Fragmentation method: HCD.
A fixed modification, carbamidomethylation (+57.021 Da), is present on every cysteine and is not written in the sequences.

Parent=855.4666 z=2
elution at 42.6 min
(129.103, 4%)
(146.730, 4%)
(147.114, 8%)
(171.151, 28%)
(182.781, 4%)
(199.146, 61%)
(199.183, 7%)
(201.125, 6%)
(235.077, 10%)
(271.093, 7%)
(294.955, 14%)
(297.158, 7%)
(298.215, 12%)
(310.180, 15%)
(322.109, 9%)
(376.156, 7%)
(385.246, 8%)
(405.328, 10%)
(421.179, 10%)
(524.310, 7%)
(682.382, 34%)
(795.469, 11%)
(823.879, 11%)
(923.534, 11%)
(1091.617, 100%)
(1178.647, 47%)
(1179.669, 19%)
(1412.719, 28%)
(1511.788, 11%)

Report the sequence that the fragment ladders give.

The precursor ion at m/z 855.4666 carries charge 2+, so its neutral mass is 1708.919 Da.

The y ladder begins at 19.018 (water plus a proton) and is read from the C-terminus:
y1 147.114: +128.096 = K
y2 310.180: +163.066 = Y
y4 524.310: +214.130 = a gap that fits L/I + T (order open)
y6 682.382: +158.072 = a gap that fits A + S, or G + T (order open)
y7 795.469: +113.087 = L/I
y8 923.534: +128.065 = Q
y10 1091.617: +168.083 = a gap that fits A + P (order open)
y11 1178.647: +87.030 = S
y13 1412.719: +234.072 = a gap that fits M(+15.99) + S (order open)
y14 1511.788: +99.069 = V
MH+ - last y ion: 198.14 = perhaps V + V

b ions, from the N-terminus, starting at a proton (1.007):
b2 199.146: +198.139 = perhaps V + V
b3 298.215: +99.069 = V
b4 385.246: +87.031 = S

Joining the ladders at b 385.246 and y 1178.647: 147.04 = M(+15.99)

Sequence with mass gaps: [198.139 Da]VSM(+15.99)S[168.083 Da]QL[158.072 Da][214.130 Da]YK. Each L may be isoleucine.

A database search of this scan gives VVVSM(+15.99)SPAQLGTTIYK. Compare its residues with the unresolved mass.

198.139: VV, 198.137 by calculation
168.083: PA, 168.090 by calculation
158.072: GT, 158.069 by calculation
214.130: TI, 214.132 by calculation
Its calculated mass is 1708.907 Da, and the precursor gives 1708.919.

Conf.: very high, 99%
Assigned peaks: 129.10 (y1-H2O) | 147.11 (y1) | 171.15 (a2) | 199.15 (b2) | 235.08 (int. SM(+15.99)) | 297.16 (int. PAQ) | 298.22 (b3) | 310.18 (y2) | 322.11 (int. SM(+15.99)S) | 385.25 (b4) | 421.18 (int. VSM(+15.99)S) | 524.31 (y4) | 682.38 (y6) | 795.47 (y7) | 923.53 (y8) | 1091.62 (y10) | 1178.65 (y11) | 1412.72 (y13) | 1511.79 (y14)